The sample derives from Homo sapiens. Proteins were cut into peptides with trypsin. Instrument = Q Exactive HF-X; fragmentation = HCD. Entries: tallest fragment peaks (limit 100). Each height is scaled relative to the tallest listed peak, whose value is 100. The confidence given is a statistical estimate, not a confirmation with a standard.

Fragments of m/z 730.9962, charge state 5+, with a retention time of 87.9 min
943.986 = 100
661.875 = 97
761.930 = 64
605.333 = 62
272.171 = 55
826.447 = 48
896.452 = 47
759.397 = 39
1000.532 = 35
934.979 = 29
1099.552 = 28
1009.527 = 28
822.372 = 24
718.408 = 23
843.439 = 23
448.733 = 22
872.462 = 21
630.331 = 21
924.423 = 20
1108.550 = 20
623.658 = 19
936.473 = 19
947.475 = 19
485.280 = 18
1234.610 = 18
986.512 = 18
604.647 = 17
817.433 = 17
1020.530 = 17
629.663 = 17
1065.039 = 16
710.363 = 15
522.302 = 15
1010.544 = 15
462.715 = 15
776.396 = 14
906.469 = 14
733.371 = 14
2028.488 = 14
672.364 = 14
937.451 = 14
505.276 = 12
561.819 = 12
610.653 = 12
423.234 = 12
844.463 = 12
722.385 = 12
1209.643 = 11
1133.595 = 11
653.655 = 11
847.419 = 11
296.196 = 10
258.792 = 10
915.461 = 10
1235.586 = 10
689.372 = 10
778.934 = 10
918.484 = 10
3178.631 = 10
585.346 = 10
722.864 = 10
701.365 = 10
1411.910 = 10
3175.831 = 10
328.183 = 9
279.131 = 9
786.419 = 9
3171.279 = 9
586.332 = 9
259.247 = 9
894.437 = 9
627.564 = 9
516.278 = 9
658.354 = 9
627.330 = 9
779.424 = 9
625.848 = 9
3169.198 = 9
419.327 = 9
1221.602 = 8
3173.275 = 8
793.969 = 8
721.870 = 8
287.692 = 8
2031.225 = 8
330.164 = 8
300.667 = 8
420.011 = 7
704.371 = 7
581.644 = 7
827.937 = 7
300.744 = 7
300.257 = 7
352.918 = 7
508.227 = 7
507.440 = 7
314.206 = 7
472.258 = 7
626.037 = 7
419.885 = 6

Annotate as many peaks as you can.
y2+ +PR (272.171); y4+ +AE (472.258); y5+ +L (585.346); y6+ +S (672.364); y7+ +S (759.397); y8+ +H (896.452); y8++ (448.733); y9+ +I (1009.527); y9++ (505.276); y10++ +I (561.819); y11+ +S (1209.643); y11++ (605.333); y12++ +I (661.875); y13++ +I (718.408); y14++ +S (761.930); y15++ +E (826.447); b4+ (423.234); b5+ +V (522.302); b9+ (936.473); b13++ (722.385); b14++ +L (778.934); b15++ +E (843.439); b16+++ +G (581.644); b17++ +S (915.461); b17+++ (610.653); b18++ +G (943.986); b18+++ (629.663); b19++ +L (1000.532); b20++ +E (1065.039); b20+++ (710.363); b21++ +S (1108.550); y15-H2O++ (817.433); b9-H2O+ (918.484); b17-H2O++ (906.469); b18-H2O++ (934.979); b21-H2O++ (1099.552); internal SII-H2O (296.196); internal SII (314.206); internal LES (330.164)

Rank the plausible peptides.
VSVHVIEGDHRTLLEGSGLESIISIIHSSLAEPR
Reliability: secure
Could also be: none

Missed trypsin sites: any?
The chain stayed uncut after R11, which makes 1.